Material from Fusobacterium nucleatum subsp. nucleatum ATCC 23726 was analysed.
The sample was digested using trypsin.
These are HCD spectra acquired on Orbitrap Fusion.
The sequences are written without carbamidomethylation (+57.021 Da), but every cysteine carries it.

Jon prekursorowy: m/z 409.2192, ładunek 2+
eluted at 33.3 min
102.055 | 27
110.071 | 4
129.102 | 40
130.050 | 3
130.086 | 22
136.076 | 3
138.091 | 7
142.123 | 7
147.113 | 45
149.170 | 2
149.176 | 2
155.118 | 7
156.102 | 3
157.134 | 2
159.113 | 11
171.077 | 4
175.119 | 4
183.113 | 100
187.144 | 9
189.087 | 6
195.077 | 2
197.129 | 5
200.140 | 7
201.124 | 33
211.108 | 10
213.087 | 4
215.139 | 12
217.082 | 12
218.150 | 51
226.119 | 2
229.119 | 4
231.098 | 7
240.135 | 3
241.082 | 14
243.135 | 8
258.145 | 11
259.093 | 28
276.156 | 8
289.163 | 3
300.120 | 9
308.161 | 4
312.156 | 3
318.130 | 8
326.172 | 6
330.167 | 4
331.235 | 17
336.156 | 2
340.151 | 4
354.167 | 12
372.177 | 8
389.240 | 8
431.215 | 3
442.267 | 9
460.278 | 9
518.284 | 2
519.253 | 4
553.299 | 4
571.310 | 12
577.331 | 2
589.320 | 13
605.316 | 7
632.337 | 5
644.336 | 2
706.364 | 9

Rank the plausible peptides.
EVEELAK
Confidence in the match: confident

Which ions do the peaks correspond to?
102.055 (a1); 129.102 (y1-H2O); 130.086 (y1-NH3); 147.113 (y1); 200.140 (y2-H2O); 201.124 (a2); 211.108 (b2-H2O); 218.150 (y2); 229.119 (b2); 330.167 (a3); 331.235 (y3); 340.151 (b3-H2O); 354.167 (int(EEL-H2O)); 372.177 (int(EEL)); 442.267 (y4-H2O); 460.278 (y4); 571.310 (y5-H2O); 589.320 (y5)